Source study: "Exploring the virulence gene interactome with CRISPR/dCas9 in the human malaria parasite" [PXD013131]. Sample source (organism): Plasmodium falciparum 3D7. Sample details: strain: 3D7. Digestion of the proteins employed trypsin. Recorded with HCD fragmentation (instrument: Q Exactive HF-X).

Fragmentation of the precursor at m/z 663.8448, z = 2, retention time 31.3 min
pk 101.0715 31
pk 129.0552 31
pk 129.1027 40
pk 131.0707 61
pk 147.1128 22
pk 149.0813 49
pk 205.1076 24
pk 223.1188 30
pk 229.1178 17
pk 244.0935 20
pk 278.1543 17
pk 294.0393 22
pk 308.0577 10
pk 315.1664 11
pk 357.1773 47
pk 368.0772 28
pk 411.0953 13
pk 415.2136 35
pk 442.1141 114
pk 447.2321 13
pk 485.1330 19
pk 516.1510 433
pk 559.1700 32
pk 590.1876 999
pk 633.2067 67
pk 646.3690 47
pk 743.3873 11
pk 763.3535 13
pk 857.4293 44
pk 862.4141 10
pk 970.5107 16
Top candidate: IDQINQTVHMK
Conf.: good
Lower-ranked matches: nothing close
Modifications: none; Elemental formula: C56H95N17O18S; Calculated mass: 1325.6762 Da; Bond coverage: 7 of 10; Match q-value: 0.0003; Source protein: Eukaryotic translation initiation factor 3 subunit M (PF3D7_0418200, Q8I1Q5); Precursor neutral mass: 1325.675 Da; Residues the ladder does not order: I1-D2, Q6-V8
Peak labels: 147.11 = y1+ | 278.15 = y2+ | 415.21 = y3+ | 743.39 = y6+ | 857.43 = y7+ | 970.51 = y8+ | 229.12 = b2+ | 357.18 = b3+ | 129.10 = y1-H2O+ | 101.07 = immonium Q